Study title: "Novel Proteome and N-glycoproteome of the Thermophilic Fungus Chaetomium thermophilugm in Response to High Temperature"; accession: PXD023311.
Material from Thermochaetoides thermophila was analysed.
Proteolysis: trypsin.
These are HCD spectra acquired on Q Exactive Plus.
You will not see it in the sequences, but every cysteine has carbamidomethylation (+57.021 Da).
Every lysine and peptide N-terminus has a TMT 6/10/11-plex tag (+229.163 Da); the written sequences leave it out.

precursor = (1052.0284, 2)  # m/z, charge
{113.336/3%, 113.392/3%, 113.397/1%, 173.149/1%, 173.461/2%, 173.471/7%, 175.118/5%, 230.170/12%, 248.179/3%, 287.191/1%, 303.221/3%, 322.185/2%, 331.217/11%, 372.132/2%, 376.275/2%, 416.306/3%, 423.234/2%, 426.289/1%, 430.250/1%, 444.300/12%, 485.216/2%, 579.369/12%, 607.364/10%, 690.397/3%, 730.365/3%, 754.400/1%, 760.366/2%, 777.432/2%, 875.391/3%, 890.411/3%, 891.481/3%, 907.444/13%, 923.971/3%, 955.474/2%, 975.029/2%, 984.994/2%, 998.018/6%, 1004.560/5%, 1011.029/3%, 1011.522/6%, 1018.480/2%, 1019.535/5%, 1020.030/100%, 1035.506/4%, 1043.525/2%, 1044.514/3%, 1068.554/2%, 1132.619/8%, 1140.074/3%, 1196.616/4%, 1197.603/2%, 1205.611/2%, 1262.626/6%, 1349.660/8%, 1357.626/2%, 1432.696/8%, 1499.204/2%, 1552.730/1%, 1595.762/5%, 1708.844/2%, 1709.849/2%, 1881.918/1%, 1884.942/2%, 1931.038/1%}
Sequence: TLYM(+15.99)SGGIQPCNITFR
Estimated probability: 99%
Other possibilities: none close
PTMs: oxidation on M4; Elemental formula: C89[13C]4H148N23[15N]O27S2; Error: -3.3 ppm; Bonds covered: 12 of 15; Protein: Pyruvate dehydrogenase E1 component subunit beta, mitochondrial (CTHT_0006350, G0RYE0); Organism: Chaetomium thermophilum; Precursor neutral mass: 2102.042 Da; Order not shown by the fragments: P10-I13
Labelled peaks: precursor-CH4SO^2 1020.030; y7 907.444; b2 444.300; a3 579.369; tag ion 230.170; b1 331.217; b3 607.364; b9-CH4SO 1132.619; y13-CH4SO 1432.696; y12 1349.660; y11 1262.626; y14-CH4SO 1595.762; b8-CH4SO 1004.560; y1 175.118; b9 1196.616; y8 1035.506; a2 416.306; a1 303.221; y7-NH3 890.411; b7-CH4SO 891.481; b4-CH4SO 690.397; b8 1068.554; b5-CH4SO 777.432; y15-CH4SO M+1 1709.849; y10 1205.611; precursor-NH3^2 1043.525; int PCN 372.132; y15-CH4SO 1708.844; b7 955.474; y2 322.185; int PCNI 485.216; y3 423.234; y8-NH3 1018.480; b2-H2O 426.289; b4 754.400